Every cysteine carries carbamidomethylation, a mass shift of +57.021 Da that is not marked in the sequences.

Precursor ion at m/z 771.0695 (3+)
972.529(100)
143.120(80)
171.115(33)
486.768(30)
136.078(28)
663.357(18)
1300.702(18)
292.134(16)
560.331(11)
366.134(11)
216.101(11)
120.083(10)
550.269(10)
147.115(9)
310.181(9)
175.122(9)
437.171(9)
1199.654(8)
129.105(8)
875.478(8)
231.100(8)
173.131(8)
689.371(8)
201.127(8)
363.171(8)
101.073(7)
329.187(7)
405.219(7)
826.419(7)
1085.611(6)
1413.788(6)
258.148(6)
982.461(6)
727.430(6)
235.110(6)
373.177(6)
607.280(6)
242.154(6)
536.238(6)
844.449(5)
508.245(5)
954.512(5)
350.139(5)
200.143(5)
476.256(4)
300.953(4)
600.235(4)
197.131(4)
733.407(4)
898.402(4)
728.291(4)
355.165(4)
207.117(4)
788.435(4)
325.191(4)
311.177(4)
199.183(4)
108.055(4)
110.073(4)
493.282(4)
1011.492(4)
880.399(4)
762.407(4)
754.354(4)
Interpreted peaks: 101.073 immonium Q, 110.073 immonium H, 129.105 y1-H2O, 136.078 immonium Y, 143.120 a2, 147.115 y1, 171.115 b2, 173.131 internal LS-CO, 201.127 internal LS, 207.117 internal YA-CO, 216.101 internal TN, 235.110 internal YA, 242.154 internal QI, 258.148 b3, 292.134 internal YQ, 310.181 y2, 311.177 internal ITN-H2O, 325.191 internal NIP, 329.187 internal ITN, 350.139 internal DYA, 355.165 b4-H2O, 363.171 internal AYQ, 366.134 internal SDY, 373.177 b4, 405.219 internal YQI, 437.171 internal SDYA, 476.256 internal AYQI, 486.768 y8 2+, 508.245 a5, 536.238 b5, 550.269 internal PSVEH, 560.331 y4, 607.280 b6, 663.357 internal PSVEHI, 689.371 y5, 788.435 y6, 844.449 y14-NH3 2+, 875.478 y7, 880.399 b8-H2O, 898.402 b8, 954.512 y8-H2O, 972.529 y8, 1011.492 b9, 1085.611 y9, 1199.654 y10, 1300.702 y11, 1413.788 y12
First choice: GLSDYAYQITNIPSVEHIYK - confident, 99%
Modifications: none | Elemental formula: C106H159N25O33 | Matched intensity: 86% | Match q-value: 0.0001 | Order not fixed by the main ion series: G1-L2, Y7-Q8, H17-I18

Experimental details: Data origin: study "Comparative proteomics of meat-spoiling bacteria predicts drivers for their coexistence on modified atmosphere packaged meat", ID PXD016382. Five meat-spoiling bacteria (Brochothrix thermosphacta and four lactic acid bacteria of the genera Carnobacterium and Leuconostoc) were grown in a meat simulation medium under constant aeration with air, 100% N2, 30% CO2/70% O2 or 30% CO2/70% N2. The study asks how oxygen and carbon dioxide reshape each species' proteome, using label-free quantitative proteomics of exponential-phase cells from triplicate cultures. Experimental condition: material: bacterial cells; medium: meat simulation medium; time: exponential growth phase. The proteins had been digested by trypsin. The measurements used Q Exactive HF-X as the mass spectrometer and HCD for fragmentation.